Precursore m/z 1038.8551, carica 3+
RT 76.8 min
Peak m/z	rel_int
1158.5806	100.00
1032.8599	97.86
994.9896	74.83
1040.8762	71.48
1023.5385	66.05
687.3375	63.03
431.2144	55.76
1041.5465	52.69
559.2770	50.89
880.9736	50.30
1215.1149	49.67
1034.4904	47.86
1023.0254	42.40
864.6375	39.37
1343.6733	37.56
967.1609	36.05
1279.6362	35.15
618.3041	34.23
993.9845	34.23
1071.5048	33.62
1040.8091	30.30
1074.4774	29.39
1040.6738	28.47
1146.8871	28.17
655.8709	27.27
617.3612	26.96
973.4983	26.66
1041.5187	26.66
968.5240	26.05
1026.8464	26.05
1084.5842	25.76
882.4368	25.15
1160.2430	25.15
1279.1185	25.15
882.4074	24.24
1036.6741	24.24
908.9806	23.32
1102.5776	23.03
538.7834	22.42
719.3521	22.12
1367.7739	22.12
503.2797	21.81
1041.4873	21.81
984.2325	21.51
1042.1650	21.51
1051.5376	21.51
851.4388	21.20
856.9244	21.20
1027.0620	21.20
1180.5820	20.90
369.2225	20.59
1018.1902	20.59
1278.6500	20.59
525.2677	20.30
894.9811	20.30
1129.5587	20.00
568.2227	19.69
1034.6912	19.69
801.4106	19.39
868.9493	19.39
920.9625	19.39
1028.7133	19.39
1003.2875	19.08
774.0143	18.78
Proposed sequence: SELTQQLNTLFQDKLGEVSTYTDDLQK
Posterior probability: 90%
PTMs: none
Chemical formula: C135H216N34O50
Monoisotopic mass: 3113.5405 Da
Bonds covered: 11 of 26
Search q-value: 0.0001
Organism: Bos taurus
Labelled peaks:
1032.8599 → precursor-H2O+++
687.3375 → b6
431.2144 → b4
559.2770 → b5
1023.0254 → b18++
618.3041 → y5
993.9845 → y17++
973.4983 → b17++
1041.5187 → y18-H2O++
882.4074 → y7
908.9806 → b16++
719.3521 → y6
503.2797 → y4
1278.6500 → y22++

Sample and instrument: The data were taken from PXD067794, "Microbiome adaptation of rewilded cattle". Source species: Bos taurus. Recorded for this sample: material: feces; setting: rewilded free-ranging herd, forest and coastal foraging; extract: microbial cell protein, in-gel tryptic digest. The protease here was trypsin. Spectrometer: timsTOF Pro.